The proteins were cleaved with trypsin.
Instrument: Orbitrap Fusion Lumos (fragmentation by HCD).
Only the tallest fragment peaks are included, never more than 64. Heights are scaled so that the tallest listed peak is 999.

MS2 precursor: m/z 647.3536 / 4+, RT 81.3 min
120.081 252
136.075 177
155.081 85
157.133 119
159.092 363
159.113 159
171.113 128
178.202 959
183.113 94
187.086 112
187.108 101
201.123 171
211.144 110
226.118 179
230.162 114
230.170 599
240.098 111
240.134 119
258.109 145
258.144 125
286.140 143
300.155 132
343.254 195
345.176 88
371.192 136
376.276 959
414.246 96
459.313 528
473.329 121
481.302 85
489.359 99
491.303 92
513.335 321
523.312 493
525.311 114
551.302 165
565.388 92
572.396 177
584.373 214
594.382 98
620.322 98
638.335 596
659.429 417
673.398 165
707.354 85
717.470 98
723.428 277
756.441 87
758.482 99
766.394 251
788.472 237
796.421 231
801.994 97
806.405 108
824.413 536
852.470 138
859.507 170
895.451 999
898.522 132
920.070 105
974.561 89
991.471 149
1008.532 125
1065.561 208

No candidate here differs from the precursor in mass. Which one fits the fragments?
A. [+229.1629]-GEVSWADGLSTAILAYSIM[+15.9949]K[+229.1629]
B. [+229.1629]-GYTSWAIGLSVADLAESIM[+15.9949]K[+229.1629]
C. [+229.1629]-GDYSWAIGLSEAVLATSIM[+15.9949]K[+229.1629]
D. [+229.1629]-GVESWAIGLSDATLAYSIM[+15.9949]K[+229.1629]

B ([+229.1629]-GYTSWAIGLSVADLAESIM[+15.9949]K[+229.1629]).

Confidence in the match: 99%
Peak assignments:
136.075 → immonium Y
159.092 → immonium W
230.170 → cleaved tag
240.134 → int(GLS-H2O)
258.144 → int(GLS)
286.140 → int(VAD)
300.155 → int(ADL)
371.192 → int(ADLA)
376.276 → y1+
459.313 → y2-CH4SO+
523.312 → y2+
551.302 → b3+
572.396 → y3-CH4SO+
620.322 → b4-H2O+
638.335 → b4+
659.429 → y4-CH4SO+
723.428 → y4+
788.472 → y5-CH4SO+
796.421 → a5+
806.405 → b5-H2O+
824.413 → b5+
852.470 → y5+
859.507 → y6-CH4SO+
895.451 → b6+
1008.532 → b7+
1065.561 → b8+